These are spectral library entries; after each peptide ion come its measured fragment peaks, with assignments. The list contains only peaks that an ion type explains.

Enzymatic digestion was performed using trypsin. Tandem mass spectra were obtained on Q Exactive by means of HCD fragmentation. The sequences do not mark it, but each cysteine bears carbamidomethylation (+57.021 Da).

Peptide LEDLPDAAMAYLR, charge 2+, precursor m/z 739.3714
102.06	4	immonium E
136.08	9	immonium Y
158.09	3	y1-17
175.12	13	y1
185.09	3	int. PD-28
201.12	9	int. DL-28
213.09	4	int. PD
215.14	21	a2
229.12	7	int. DL
243.13	23	b2
245.08	4	int. ED
284.12	3	int. PDA
288.20	3	y2
340.15	3	b3-18
358.16	84	b3
443.25	14	a4
451.27	3	y3
471.25	5	b4
504.25	13	y9^2
522.30	4	y4
560.79	3	y10^2
653.35	5	y5
724.38	8	y6
795.42	14	y7
910.45	8	y8
1007.50	100	y9
1120.58	4	y10
1235.61	14	y11
Estimated probability: 99%

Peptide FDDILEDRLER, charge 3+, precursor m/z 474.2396
102.06	9	immonium E
120.08	100	immonium F
175.12	19	y1
235.11	12	a2
263.10	9	b2
287.18	9	y4^2
344.69	6	y5^2
378.13	5	b3
409.21	4	y6^2
465.75	15	y7^2
522.30	23	y8^2
571.30	3	y9-17^2
579.81	45	y9^2
628.32	4	y10-18^2
637.32	49	y10^2
Estimated probability: 99%

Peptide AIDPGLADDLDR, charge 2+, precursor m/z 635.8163
157.13	70	a2
175.12	43	y1
185.13	40	b2
242.15	35	int. GLA
270.11	30	int. DPG
300.15	25	b3
486.24	100	y9^2
518.26	15	y4
543.75	13	y10^2
633.28	20	y5
704.32	50	y6
817.40	15	y7
874.43	27	y8
971.48	60	y9
1086.51	19	y10
Estimated probability: 99%